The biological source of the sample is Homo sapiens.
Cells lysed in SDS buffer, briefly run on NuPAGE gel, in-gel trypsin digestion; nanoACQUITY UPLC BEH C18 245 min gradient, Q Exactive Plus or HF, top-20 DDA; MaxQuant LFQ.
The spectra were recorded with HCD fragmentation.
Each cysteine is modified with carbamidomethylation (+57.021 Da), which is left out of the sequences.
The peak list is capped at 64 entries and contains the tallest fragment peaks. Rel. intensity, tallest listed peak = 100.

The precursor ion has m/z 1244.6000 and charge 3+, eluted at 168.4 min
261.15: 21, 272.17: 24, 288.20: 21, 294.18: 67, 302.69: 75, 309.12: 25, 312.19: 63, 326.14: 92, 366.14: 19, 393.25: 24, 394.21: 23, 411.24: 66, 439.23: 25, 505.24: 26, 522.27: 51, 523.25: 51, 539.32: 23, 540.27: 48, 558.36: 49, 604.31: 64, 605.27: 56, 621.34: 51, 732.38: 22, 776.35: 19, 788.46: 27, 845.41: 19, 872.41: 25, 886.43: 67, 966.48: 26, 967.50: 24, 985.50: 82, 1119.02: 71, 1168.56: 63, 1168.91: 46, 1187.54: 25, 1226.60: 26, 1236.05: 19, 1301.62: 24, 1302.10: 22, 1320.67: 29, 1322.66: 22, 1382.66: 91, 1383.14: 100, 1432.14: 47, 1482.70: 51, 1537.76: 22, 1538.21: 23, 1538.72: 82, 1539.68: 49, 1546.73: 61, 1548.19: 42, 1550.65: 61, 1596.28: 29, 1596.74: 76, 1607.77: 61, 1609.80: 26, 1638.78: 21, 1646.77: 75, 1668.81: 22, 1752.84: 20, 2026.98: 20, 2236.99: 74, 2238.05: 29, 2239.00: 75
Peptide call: NNPITVQTVYVQHPITFLDRPIQMCCPSCNK picked at isotope +1 (prob. 90%)
Modified residues: only the fixed ones; Calculated monoisotopic mass: 3729.7888 Da; Intensity explained: 46%; Cleavages seen: 11 of 30; Protein: Lipopolysaccharide-induced tumor necrosis factor-alpha factor (LITAF, Q99732)
Assignments:
261.15: 21 (y_2), 272.17: 24 (?), 288.20: 21 (?), 294.18: 67 (int. PIT-H2O), 302.69: 75 (?), 309.12: 25 (b_3-NH3), 312.19: 63 (int. PIT), 326.14: 92 (b_3), 366.14: 19 (?), 393.25: 24 (?), 394.21: 23 (?), 411.24: 66 (a_4), 439.23: 25 (b_4), 505.24: 26 (?), 522.27: 51 (b_5-H2O), 523.25: 51 (b_5-NH3), 539.32: 23 (int. PITVQ), 540.27: 48 (b_5), 558.36: 49 (?), 604.31: 64 (?), 605.27: 56 (y_5), 621.34: 51 (b_6-H2O), 732.38: 22 (?), 776.35: 19 (?), 788.46: 27 (?), 845.41: 19 (?), 872.41: 25 (?), 886.43: 67 (?), 966.48: 26 (?), 967.50: 24 (?), 985.50: 82 (?), 1119.02: 71 (y_18^2), 1168.56: 63 (?), 1168.91: 46 (?), 1187.54: 25 (y_19^2), 1226.60: 26 (?), 1236.05: 19 (?), 1301.62: 24 (?), 1302.10: 22 (?), 1320.67: 29 (?), 1322.66: 22 (?), 1382.66: 91 (y_22^2), 1383.14: 100 (?), 1432.14: 47 (?), 1482.70: 51 (y_24^2), 1537.76: 22 (?), 1538.21: 23 (y_25-NH3^2), 1538.72: 82 (y_25-NH3^2+i), 1539.68: 49 (?), 1546.73: 61 (y_25^2), 1548.19: 42 (?), 1550.65: 61 (y_12), 1596.28: 29 (y_26^2), 1596.74: 76 (?), 1607.77: 61 (?), 1609.80: 26 (?), 1638.78: 21 (?), 1646.77: 75 (y_27^2), 1668.81: 22 (?), 1752.84: 20 (?), 2026.98: 20 (?), 2236.99: 74 (y_18), 2238.05: 29 (?), 2239.00: 75 (?)